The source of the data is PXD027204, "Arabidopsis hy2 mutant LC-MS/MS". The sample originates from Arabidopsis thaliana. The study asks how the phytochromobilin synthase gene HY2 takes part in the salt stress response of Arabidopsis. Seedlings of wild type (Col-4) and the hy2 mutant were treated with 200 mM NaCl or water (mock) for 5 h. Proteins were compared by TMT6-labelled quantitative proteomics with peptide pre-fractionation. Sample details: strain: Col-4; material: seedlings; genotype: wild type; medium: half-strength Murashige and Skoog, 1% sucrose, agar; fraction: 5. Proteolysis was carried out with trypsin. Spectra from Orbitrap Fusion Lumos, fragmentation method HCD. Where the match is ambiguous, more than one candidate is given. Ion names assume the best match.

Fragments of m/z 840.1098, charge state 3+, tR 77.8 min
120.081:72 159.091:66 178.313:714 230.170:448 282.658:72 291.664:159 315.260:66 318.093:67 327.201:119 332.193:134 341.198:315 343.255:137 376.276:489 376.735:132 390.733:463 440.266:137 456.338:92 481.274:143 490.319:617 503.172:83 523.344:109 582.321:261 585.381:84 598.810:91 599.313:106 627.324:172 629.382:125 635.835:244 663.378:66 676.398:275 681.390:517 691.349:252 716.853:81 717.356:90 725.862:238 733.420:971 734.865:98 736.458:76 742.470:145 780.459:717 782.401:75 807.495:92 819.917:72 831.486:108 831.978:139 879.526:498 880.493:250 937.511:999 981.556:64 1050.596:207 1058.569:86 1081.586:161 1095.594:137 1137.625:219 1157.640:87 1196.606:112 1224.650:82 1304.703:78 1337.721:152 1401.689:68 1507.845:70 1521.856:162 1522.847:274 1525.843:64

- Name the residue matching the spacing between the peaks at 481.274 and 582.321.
  For a gap of 101.047, the match is threonine (T), with residue mass 101.048.

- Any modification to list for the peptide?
  Yes, a TMT 6/10/11-plex tag on the N-terminus and a TMT 6/10/11-plex tag on K19.

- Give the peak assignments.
  376.28: y1+; 490.32: y2+; 676.40: y3+; 733.42: y4+; 880.49: y5+; 937.51: y6+; 1050.60: y7+; 1137.63: y8+; 481.27: b2+; 582.32: b3+; 291.66: b3++; 681.39: b4+; 341.20: b4++; 780.46: b5+; 390.73: b5++; 879.53: b6+; 440.27: b6++; 1081.59: b8+; 1196.61: b9+; 598.81: b9++; 627.32: b10++; 691.35: b11++; 734.87: b12++; 819.92: b14++; 1304.70: y10-H2O+; 282.66: b3-H2O++; 663.38: b4-H2O+; 332.19: b4-H2O++; 725.86: b12-H2O++; 782.40: b13-H2O++; 318.09: int(SDD); 120.08: Imm-F; 159.09: Imm-W; 230.17: cleaved tag; 599.31: b9++ iso1

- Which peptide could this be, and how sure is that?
  [TMT6plex]-NHTVVVSDDGQSLGFGWNK[TMT6plex], probability 0.99
Probable second peptide in the scan: [TMT6plex]-LLENSSANVFK[TMT6plex]/2 at m/z 840.49, with 456.34: b2+; 523.34: y2+; 585.38: b3+; 736.46: y4+; 807.50: y5+; 981.56: y7+; 1058.57: b8+; 1095.59: y8+; 1157.64: b9+; 1224.65: y9+; 1337.72: y10+